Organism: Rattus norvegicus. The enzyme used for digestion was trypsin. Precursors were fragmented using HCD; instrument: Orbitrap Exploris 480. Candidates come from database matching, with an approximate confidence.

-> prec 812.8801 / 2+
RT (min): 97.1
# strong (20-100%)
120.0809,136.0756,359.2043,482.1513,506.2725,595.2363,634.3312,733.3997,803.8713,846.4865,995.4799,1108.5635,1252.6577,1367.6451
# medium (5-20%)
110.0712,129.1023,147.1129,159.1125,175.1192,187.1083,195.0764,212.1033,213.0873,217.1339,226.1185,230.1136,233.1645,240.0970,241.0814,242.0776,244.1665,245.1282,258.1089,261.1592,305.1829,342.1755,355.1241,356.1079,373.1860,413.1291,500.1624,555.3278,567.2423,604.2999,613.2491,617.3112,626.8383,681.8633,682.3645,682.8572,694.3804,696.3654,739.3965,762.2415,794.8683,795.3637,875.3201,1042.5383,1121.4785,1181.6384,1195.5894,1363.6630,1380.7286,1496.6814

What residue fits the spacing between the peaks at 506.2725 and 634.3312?
With a residue mass of 128.0586, glutamine (Q) matches the gap of 128.0587.

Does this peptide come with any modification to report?
Yes. To report: methylthio (MMTS) blocking on C7.

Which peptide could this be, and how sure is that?
QEDGSLC(+45.99)LVQFPSR
Est. probability: 0.99
Next best: n/a

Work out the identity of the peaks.
175.12 y1; 359.20 y3; 506.27 y4; 634.33 y5; 733.40 y6; 846.49 y7; 995.48 y8; 1108.56 y9; 1195.59 y10; 1367.65 y12; 1496.68 y13; 258.11 b2; 342.18 y3-NH3; 240.10 b2-H2O; 241.08 b2-NH3; 355.12 b3-H2O; 356.11 b3-NH3; 413.13 b4-NH3; 500.16 b5-NH3; 613.25 b6-NH3; 762.24 b7-NH3; 875.32 b8-NH3; 230.11 a2; 803.87 prec-H2O^2; 217.13 int. FP-CO; 245.13 int. FP; 373.19 int. QFP; 120.08 imm(F)

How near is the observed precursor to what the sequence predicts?
Calculated m/z: 812.8765; error: +4.4 ppm.

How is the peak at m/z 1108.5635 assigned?
At m/z 1108.5635: y9, corresponding to the last 9 residues (LCLVQFPSR), charge 1+.